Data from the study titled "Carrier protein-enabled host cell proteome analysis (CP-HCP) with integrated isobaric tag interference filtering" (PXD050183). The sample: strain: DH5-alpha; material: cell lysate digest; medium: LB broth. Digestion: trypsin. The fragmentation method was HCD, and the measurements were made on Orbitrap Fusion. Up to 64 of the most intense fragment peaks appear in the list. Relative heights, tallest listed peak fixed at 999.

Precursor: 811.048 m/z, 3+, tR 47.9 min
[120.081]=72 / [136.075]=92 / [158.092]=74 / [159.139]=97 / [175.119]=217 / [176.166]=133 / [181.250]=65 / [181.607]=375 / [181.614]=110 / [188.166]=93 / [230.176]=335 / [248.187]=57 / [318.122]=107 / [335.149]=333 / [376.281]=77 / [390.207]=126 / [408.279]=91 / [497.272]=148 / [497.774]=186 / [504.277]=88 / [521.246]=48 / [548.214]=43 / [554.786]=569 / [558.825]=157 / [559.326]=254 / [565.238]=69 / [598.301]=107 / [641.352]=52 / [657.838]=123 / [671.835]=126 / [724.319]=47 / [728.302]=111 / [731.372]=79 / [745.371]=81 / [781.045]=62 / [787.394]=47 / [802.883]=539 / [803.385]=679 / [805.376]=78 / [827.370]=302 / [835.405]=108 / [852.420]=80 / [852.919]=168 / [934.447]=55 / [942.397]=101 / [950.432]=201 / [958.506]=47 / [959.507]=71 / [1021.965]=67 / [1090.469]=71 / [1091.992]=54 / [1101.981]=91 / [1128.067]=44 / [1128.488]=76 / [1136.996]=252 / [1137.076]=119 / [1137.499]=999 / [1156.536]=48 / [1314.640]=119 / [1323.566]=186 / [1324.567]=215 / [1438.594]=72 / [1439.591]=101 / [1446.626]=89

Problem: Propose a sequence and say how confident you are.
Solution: [TMT6plex]-C[Carbamidomethyl]MK[TMT6plex]DDSFFDVYTEC[Carbamidomethyl]R
Assignment confidence: almost certain

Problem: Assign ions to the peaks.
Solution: {"b9²⁺ 13C": 803.39, "b5²⁺": 554.79, "b9²⁺": 802.88, "y2": 335.15, "y6": 827.37, "y1": 175.12, "y10 13C": 1324.57, "y10": 1323.57, "b4²⁺": 497.27, "b7²⁺": 671.84, "b1": 390.21, "y5": 728.30, "y2-NH3": 318.12, "b6²⁺": 598.30, "y11 13C": 1439.59, "y7": 942.40, "immonium Y": 136.08, "b8²⁺": 745.37, "b10²⁺": 852.42, "p-NH3³⁺": 805.38, "y1-NH3": 158.09, "immonium F": 120.08, "y11": 1438.59, "y4": 565.24, "b2": 521.25, "y4-NH3": 548.21}

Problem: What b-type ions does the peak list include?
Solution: b1, b2, b4, b5, b6, b7, b8, b9 and b10.

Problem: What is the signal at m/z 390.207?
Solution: m/z 390.207 represents b1, namely the first residue (C), charge 1+.

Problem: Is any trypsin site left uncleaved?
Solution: Yes: after K3 (1 in all).